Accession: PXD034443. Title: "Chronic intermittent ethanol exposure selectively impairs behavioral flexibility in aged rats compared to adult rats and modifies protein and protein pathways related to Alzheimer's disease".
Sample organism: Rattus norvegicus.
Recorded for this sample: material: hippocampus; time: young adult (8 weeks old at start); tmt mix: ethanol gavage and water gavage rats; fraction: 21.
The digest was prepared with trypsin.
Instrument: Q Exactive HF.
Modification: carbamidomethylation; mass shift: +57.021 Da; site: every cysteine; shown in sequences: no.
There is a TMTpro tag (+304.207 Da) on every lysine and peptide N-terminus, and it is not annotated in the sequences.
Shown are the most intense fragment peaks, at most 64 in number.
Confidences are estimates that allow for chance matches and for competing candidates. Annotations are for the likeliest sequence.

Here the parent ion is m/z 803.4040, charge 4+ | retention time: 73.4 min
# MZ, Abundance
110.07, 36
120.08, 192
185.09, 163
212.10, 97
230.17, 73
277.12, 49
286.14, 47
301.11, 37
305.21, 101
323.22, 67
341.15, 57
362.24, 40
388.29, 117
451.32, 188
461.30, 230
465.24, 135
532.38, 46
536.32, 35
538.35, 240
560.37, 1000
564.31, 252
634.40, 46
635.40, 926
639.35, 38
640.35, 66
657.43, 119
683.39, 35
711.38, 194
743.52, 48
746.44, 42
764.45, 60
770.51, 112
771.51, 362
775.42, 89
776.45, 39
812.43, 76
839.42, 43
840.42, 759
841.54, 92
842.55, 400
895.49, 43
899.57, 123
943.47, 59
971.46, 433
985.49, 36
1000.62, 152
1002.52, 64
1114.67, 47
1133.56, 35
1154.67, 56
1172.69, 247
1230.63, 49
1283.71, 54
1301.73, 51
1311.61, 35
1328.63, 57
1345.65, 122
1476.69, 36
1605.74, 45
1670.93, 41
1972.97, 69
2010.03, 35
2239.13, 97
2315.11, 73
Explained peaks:
- y1 +K, 451.32
- y2 +S, 538.35
- y3 +P, 635.40
- y4 +E, 764.45
- y5 +M, 895.49
- y9, 1670.93
- b1 +C, 465.24
- b2 +V, 564.31
- b3 +F, 711.38
- b4 +E, 840.42
- b5 +M, 971.46
- b8 +PNE, 1311.61
- b11 +NDK, 1972.97
- y4-H2O, 746.44
- a2, 536.32
- a3, 683.39
- a4, 812.43
- a5, 943.47
- internal PS, 185.09
- internal PN, 212.10
- internal FE, 277.12
- internal PNE, 341.15
- internal DKLN[Deamidated], 776.45
- internal PNENDK, 1002.52
- F immonium, 120.08
- cleaved tag, 305.21
Proposed sequence: CVFEMPNENDKLN[Deamidated]DMEPSK
Match confidence: likely
Close rivals: CVFEMPNEN[Deamidated]DKLNDMEPSK (long shot)
Too few site-determining ions to place the modification firmly.
Protein match: Vesicle-associated membrane protein-associated protein A (Vapa, Q9Z270) | Protein's organism: Rattus norvegicus | Neutral mass: 3209.587 Da